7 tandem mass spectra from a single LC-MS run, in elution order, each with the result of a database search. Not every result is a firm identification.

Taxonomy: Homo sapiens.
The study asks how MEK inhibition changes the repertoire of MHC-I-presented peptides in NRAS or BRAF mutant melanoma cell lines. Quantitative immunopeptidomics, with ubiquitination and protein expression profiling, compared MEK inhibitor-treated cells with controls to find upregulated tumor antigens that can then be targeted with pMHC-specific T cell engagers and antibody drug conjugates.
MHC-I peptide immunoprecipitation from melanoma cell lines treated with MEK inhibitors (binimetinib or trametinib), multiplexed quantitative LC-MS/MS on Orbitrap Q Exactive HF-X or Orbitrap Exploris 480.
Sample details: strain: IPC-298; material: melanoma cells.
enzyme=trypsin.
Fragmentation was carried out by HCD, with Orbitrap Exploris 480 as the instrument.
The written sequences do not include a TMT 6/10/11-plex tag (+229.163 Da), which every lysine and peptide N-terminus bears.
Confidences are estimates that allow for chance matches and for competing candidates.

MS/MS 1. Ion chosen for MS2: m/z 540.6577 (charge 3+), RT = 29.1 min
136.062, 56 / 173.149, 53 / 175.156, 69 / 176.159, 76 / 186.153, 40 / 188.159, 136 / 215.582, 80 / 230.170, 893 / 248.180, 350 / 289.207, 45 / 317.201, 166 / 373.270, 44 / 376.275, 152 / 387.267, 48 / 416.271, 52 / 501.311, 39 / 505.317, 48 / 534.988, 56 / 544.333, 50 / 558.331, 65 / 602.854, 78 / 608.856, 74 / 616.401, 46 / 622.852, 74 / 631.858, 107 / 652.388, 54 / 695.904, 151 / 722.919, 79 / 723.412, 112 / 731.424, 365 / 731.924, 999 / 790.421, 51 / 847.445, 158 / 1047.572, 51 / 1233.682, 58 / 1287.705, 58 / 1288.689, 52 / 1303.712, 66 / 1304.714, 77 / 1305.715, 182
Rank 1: SVKGGGGNEK
Confidence: 0.99
Explained peaks:
136.062, 56 (none) / 173.149, 53 (none) / 175.156, 69 (none) / 176.159, 76 (none) / 186.153, 40 (none) / 188.159, 136 (none) / 215.582, 80 (none) / 230.170, 893 (cleaved tag) / 248.180, 350 (none) / 289.207, 45 (a1+) / 317.201, 166 (b1+) / 373.270, 44 (none) / 376.275, 152 (y1+) / 387.267, 48 (b3++) / 416.271, 52 (b2+) / 501.311, 39 (b7++) / 505.317, 48 (y2+) / 534.988, 56 (parent-NH3+++) / 544.333, 50 (none) / 558.331, 65 (b8++) / 602.854, 78 (y8++) / 608.856, 74 (none) / 616.401, 46 (none) / 622.852, 74 (b9++) / 631.858, 107 (none) / 652.388, 54 (y9++) / 695.904, 151 (none) / 722.919, 79 (none) / 723.412, 112 (none) / 731.424, 365 (none) / 731.924, 999 (none) / 790.421, 51 (y6+) / 847.445, 158 (y7+) / 1047.572, 51 (none) / 1233.682, 58 (none) / 1287.705, 58 (none) / 1288.689, 52 (none) / 1303.712, 66 (none) / 1304.714, 77 (none) / 1305.715, 182 (none)

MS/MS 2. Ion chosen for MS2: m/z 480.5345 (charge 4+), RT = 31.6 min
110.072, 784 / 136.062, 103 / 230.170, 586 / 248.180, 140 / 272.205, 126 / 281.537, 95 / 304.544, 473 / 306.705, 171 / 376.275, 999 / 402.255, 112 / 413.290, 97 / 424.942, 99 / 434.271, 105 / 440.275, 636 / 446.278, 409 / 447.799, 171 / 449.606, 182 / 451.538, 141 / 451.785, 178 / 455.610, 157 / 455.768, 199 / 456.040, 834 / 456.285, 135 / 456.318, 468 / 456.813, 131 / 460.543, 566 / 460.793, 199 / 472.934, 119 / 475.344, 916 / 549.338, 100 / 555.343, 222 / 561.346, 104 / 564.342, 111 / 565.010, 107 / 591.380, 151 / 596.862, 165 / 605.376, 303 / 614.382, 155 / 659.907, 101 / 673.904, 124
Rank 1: RVKS(ph)PGSGHVK
Confidence: 0.65
Lower-ranked matches: other (0.35)
Explained peaks:
110.072, 784 (imm H) / 136.062, 103 (none) / 230.170, 586 (cleaved tag) / 248.180, 140 (none) / 272.205, 126 (none) / 281.537, 95 (b3+++) / 304.544, 473 (none) / 306.705, 171 (y3++) / 376.275, 999 (y1+) / 402.255, 112 (none) / 413.290, 97 (b3-NH3++) / 424.942, 99 (none) / 434.271, 105 (none) / 440.275, 636 (none) / 446.278, 409 (none) / 447.799, 171 (none) / 449.606, 182 (none) / 451.538, 141 (none) / 451.785, 178 (none) / 455.610, 157 (none) / 455.768, 199 (y7++) / 456.040, 834 (parent-H3PO4++++) / 456.285, 135 (none) / 456.318, 468 (none) / 456.813, 131 (none) / 460.543, 566 (none) / 460.793, 199 (none) / 472.934, 119 (none) / 475.344, 916 (y2+) / 549.338, 100 (none) / 555.343, 222 (none) / 561.346, 104 (none) / 564.342, 111 (none) / 565.010, 107 (none) / 591.380, 151 (none) / 596.862, 165 (none) / 605.376, 303 (b8-H3PO4++) / 614.382, 155 (none) / 659.907, 101 (none) / 673.904, 124 (b9-H3PO4++)

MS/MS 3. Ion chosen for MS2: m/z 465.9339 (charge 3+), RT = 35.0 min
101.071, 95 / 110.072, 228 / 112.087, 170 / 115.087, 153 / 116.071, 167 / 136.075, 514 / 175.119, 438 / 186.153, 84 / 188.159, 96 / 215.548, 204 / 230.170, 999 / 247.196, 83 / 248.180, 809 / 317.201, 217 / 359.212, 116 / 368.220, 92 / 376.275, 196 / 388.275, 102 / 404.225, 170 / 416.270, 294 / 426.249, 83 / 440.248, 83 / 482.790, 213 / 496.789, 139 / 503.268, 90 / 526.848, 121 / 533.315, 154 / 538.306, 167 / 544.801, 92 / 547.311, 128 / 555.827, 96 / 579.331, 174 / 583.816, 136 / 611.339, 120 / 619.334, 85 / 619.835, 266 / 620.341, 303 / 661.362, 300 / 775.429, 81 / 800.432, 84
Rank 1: SVYRGSLTQR
Confidence: 0.99
Explained peaks:
101.071, 95 (imm Q) / 110.072, 228 (none) / 112.087, 170 (imm R-NH3) / 115.087, 153 (none) / 116.071, 167 (none) / 136.075, 514 (imm Y) / 175.119, 438 (y1+) / 186.153, 84 (none) / 188.159, 96 (none) / 215.548, 204 (none) / 230.170, 999 (cleaved tag) / 247.196, 83 (none) / 248.180, 809 (none) / 317.201, 217 (b1+) / 359.212, 116 (b4-H2O++) / 368.220, 92 (b4++) / 376.275, 196 (none) / 388.275, 102 (a2+) / 404.225, 170 (y3+) / 416.270, 294 (b2+) / 426.249, 83 (none) / 440.248, 83 (b6++) / 482.790, 213 (none) / 496.789, 139 (b7++) / 503.268, 90 (none) / 526.848, 121 (none) / 533.315, 154 (none) / 538.306, 167 (b8-H2O++) / 544.801, 92 (none) / 547.311, 128 (b8++) / 555.827, 96 (none) / 579.331, 174 (b3+) / 583.816, 136 (none) / 611.339, 120 (b9++) / 619.334, 85 (none) / 619.835, 266 (none) / 620.341, 303 (none) / 661.362, 300 (y6+) / 775.429, 81 (b5-NH3+) / 800.432, 84 (y7-NH3+)

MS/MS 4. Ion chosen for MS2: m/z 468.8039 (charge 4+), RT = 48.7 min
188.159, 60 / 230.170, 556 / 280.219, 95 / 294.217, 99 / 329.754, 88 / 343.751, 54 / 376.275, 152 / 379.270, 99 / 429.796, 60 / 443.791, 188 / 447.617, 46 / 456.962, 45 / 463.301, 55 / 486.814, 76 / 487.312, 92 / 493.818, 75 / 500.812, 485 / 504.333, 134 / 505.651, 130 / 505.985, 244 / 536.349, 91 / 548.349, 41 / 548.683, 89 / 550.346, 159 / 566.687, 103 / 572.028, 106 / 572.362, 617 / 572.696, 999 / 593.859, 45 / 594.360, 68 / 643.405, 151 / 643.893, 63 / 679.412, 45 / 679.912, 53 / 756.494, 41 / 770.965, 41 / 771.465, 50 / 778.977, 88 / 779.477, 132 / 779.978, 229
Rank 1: KVAENVIRQK
Confidence: 0.98
Explained peaks:
188.159, 60 (none) / 230.170, 556 (cleaved tag) / 280.219, 95 (none) / 294.217, 99 (b1++) / 329.754, 88 (none) / 343.751, 54 (b2++) / 376.275, 152 (y1+) / 379.270, 99 (b3++) / 429.796, 60 (none) / 443.791, 188 (b4++) / 447.617, 46 (none) / 456.962, 45 (b8+++) / 463.301, 55 (none) / 486.814, 76 (none) / 487.312, 92 (y2-NH3+) / 493.818, 75 (y6++) / 500.812, 485 (b5++) / 504.333, 134 (y2+) / 505.651, 130 (none) / 505.985, 244 (none) / 536.349, 91 (none) / 548.349, 41 (none) / 548.683, 89 (none) / 550.346, 159 (b6++) / 566.687, 103 (none) / 572.028, 106 (none) / 572.362, 617 (none) / 572.696, 999 (none) / 593.859, 45 (y8++) / 594.360, 68 (none) / 643.405, 151 (none) / 643.893, 63 (none) / 679.412, 45 (none) / 679.912, 53 (none) / 756.494, 41 (y4-NH3+) / 770.965, 41 (none) / 771.465, 50 (none) / 778.977, 88 (none) / 779.477, 132 (none) / 779.978, 229 (none)

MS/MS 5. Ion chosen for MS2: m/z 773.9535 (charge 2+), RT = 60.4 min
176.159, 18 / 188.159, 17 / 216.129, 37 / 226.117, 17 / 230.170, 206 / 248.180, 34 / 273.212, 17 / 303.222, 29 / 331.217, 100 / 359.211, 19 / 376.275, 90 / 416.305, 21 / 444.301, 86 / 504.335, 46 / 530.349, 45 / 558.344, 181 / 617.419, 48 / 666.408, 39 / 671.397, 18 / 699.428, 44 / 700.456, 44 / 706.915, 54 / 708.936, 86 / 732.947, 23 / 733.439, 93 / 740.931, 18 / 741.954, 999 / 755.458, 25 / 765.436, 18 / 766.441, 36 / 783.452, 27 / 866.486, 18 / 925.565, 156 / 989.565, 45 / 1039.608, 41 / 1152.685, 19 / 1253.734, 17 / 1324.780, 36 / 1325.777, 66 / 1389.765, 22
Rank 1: TLNPQM(ox)LQK
Confidence: 0.99
Explained peaks:
176.159, 18 (none) / 188.159, 17 (none) / 216.129, 37 (none) / 226.117, 17 (none) / 230.170, 206 (cleaved tag) / 248.180, 34 (none) / 273.212, 17 (none) / 303.222, 29 (a1+) / 331.217, 100 (b1+) / 359.211, 19 (none) / 376.275, 90 (y1+) / 416.305, 21 (a2+) / 444.301, 86 (b2+) / 504.335, 46 (y2+) / 530.349, 45 (a3+) / 558.344, 181 (b3+) / 617.419, 48 (y3+) / 666.408, 39 (none) / 671.397, 18 (none) / 699.428, 44 (none) / 700.456, 44 (y4-CH4SO+) / 706.915, 54 (none) / 708.936, 86 (none) / 732.947, 23 (none) / 733.439, 93 (none) / 740.931, 18 (none) / 741.954, 999 (parent-CH4SO++) / 755.458, 25 (a5+) / 765.436, 18 (parent-NH3++) / 766.441, 36 (none) / 783.452, 27 (b5+) / 866.486, 18 (b6-CH4SO+) / 925.565, 156 (y6-CH4SO+) / 989.565, 45 (y6+) / 1039.608, 41 (y7-CH4SO+) / 1152.685, 19 (y8-CH4SO+) / 1253.734, 17 (none) / 1324.780, 36 (none) / 1325.777, 66 (none) / 1389.765, 22 (none)

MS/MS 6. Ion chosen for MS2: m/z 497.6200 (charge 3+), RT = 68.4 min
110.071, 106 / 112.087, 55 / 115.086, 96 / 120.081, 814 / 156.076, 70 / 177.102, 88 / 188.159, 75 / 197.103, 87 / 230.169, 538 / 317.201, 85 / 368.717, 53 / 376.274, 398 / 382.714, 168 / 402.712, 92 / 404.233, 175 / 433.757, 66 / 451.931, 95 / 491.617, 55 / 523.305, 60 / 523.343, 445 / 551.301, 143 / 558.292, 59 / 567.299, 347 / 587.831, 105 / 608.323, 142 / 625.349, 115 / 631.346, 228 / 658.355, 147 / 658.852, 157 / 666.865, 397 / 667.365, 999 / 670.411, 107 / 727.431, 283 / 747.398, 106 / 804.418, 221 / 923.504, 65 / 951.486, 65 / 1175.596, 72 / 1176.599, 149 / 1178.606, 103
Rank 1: SSFGRGFFK
Confidence: 0.99
Explained peaks:
110.071, 106 (none) / 112.087, 55 (imm R-NH3) / 115.086, 96 (none) / 120.081, 814 (imm F) / 156.076, 70 (none) / 177.102, 88 (none) / 188.159, 75 (none) / 197.103, 87 (none) / 230.169, 538 (cleaved tag) / 317.201, 85 (b1+) / 368.717, 53 (none) / 376.274, 398 (y1+) / 382.714, 168 (b5++) / 402.712, 92 (b6-NH3++) / 404.233, 175 (b2+) / 433.757, 66 (y5-NH3++) / 451.931, 95 (none) / 491.617, 55 (parent-H2O+++) / 523.305, 60 (a3+) / 523.343, 445 (y2+) / 551.301, 143 (b3+) / 558.292, 59 (b8++) / 567.299, 347 (none) / 587.831, 105 (y8++) / 608.323, 142 (b4+) / 625.349, 115 (none) / 631.346, 228 (none) / 658.355, 147 (none) / 658.852, 157 (none) / 666.865, 397 (none) / 667.365, 999 (none) / 670.411, 107 (y3+) / 727.431, 283 (y4+) / 747.398, 106 (b5-NH3+) / 804.418, 221 (b6-NH3+) / 923.504, 65 (none) / 951.486, 65 (b7-NH3+) / 1175.596, 72 (none) / 1176.599, 149 (none) / 1178.606, 103 (none)

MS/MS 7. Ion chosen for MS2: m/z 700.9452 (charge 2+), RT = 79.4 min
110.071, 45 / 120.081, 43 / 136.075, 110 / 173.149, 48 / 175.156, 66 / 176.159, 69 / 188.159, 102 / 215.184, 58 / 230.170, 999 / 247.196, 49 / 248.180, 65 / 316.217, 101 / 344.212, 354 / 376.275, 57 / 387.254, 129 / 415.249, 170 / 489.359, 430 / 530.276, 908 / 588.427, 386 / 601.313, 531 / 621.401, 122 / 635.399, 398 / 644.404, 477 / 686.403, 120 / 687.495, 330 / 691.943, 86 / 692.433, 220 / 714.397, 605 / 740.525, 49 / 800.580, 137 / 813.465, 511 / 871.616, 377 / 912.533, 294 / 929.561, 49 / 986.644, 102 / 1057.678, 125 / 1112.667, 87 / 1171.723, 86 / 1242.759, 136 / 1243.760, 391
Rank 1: LQGDAVVLK
Confidence: 0.55
Lower-ranked matches: other (0.45)
Explained peaks:
110.071, 45 (none) / 120.081, 43 (none) / 136.075, 110 (none) / 173.149, 48 (none) / 175.156, 66 (none) / 176.159, 69 (none) / 188.159, 102 (none) / 215.184, 58 (none) / 230.170, 999 (cleaved tag) / 247.196, 49 (none) / 248.180, 65 (none) / 316.217, 101 (none) / 344.212, 354 (none) / 376.275, 57 (y1+) / 387.254, 129 (none) / 415.249, 170 (none) / 489.359, 430 (y2+) / 530.276, 908 (none) / 588.427, 386 (y3+) / 601.313, 531 (none) / 621.401, 122 (none) / 635.399, 398 (none) / 644.404, 477 (none) / 686.403, 120 (a5+) / 687.495, 330 (y4+) / 691.943, 86 (parent-H2O++) / 692.433, 220 (parent-NH3++) / 714.397, 605 (b5+) / 740.525, 49 (none) / 800.580, 137 (none) / 813.465, 511 (b6+) / 871.616, 377 (none) / 912.533, 294 (b7+) / 929.561, 49 (none) / 986.644, 102 (none) / 1057.678, 125 (none) / 1112.667, 87 (none) / 1171.723, 86 (none) / 1242.759, 136 (none) / 1243.760, 391 (none)